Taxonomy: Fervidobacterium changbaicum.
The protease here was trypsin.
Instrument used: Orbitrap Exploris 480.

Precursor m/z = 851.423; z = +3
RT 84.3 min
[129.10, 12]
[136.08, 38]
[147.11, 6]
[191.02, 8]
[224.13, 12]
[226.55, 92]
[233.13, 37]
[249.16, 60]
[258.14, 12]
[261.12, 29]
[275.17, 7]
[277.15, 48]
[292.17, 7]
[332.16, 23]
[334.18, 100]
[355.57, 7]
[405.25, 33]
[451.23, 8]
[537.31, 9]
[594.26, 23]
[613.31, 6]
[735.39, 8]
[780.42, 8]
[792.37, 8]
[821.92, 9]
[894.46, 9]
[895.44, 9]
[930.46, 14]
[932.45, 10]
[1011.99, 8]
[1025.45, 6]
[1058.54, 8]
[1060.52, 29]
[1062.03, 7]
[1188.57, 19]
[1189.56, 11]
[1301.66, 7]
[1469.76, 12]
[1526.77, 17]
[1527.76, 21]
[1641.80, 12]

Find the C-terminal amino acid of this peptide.
K, lysine.

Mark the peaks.
y1-H2O (129.10), Imm-Y (136.08), y1 (147.11), PY-CO internal (233.13), a2 (249.16), y2-NH3 (258.14), PY internal (261.12), y2 (275.17), b2 (277.15), PYA internal (332.16), b3 (334.18), y4 (537.31), PYAFD internal (594.26), y12++ (735.39), y6 (780.42), y7 (894.46), y16++ (930.46), y17++ (1011.99), y18++ (1060.52), y9 (1188.57), y10 (1301.66), y12 (1469.76), y13 (1526.77), y13 isotope (1527.76), y14 (1641.80)

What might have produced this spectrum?
1) IYGVPYAFDGPALMYNKDYVQK (99%)

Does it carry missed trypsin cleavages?
1, C-terminal to K17.

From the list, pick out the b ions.
b2 and b3.